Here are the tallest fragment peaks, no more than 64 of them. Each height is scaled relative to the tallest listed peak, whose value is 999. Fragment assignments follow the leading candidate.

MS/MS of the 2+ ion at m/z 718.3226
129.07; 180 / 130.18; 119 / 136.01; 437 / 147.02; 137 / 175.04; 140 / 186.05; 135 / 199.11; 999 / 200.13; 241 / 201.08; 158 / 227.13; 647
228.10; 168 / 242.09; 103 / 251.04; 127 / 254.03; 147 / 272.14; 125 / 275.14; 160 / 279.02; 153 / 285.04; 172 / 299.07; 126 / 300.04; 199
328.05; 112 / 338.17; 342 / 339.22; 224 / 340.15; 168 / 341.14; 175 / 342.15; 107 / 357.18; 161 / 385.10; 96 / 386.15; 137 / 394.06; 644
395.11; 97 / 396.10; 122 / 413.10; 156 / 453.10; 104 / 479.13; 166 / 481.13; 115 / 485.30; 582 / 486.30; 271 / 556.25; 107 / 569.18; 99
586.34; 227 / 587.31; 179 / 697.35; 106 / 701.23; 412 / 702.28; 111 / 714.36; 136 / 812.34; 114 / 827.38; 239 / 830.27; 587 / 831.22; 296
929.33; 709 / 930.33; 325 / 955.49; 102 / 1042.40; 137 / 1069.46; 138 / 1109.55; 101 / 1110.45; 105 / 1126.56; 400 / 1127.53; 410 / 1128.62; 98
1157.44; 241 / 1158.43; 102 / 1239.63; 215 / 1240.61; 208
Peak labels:
mz,ion
929.33,y7+
394.06,b3+
830.27,y6+
701.23,y5+
338.17,y2+
930.33,y7+ M+1
831.22,y6+ M+1
1157.44,y9+
479.13,a4+
279.02,b2+
175.04,y1+
1042.40,y8+
251.04,a2+
702.28,y5+ M+1
1158.43,y9+ M+1
395.11,b3+ M+1
What it could be:
- YDDIVESFEYR (99%)
Formula: C65H90N14O23
Matched intensity: 32%
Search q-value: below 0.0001
Protein's organism: Trichodesmium erythraeum
Order not fixed by the main ion series: Y1-D2, S7-E9

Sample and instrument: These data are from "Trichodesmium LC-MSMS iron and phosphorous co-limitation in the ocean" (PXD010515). Material from Trichodesmium erythraeum IMS101 was analysed. Conditions of this sample: strain: IMS101. Proteins were cut into peptides with trypsin. Instrument | Orbitrap Fusion. Fragment m/z values are accurate only to about 0.5.